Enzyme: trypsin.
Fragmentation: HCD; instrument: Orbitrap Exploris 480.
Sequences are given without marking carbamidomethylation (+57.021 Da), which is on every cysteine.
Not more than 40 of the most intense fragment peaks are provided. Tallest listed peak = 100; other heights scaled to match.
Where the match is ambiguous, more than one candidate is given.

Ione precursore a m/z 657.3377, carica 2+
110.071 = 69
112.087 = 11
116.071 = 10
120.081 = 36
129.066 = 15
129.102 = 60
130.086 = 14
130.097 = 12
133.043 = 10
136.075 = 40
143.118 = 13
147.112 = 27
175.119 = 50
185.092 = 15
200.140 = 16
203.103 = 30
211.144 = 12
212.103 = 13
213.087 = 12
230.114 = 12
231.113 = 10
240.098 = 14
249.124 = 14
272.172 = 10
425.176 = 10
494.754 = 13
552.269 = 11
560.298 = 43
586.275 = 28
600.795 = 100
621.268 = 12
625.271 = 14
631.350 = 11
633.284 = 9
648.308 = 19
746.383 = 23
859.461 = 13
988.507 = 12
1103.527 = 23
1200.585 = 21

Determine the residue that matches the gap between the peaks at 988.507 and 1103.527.
The gap equals 115.020 and corresponds to aspartate (D), which has a residue mass of 115.027.

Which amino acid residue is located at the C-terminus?
Arginine, written R.

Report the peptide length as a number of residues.
11 residues.

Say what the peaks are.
{"imm R-NH3": 112.087, "y(1)": 175.119, "b(2)": 211.144, "y(8)++": 494.754, "y(9)++": 552.269, "y(10)++": 600.795, "y(5)": 631.350, "y(6)": 746.383, "y(7)": 859.461, "y(8)": 988.507, "y(9)": 1103.527, "y(10)": 1200.585}

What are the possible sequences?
{"IPDELDEAKQR": "99%"}

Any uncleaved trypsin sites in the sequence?
1, on the C-terminal side of K9.

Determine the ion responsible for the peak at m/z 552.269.
m/z 552.269 is labelled y(9)++, which refers to the last 9 residues (DELDEAKQR), charge 2+.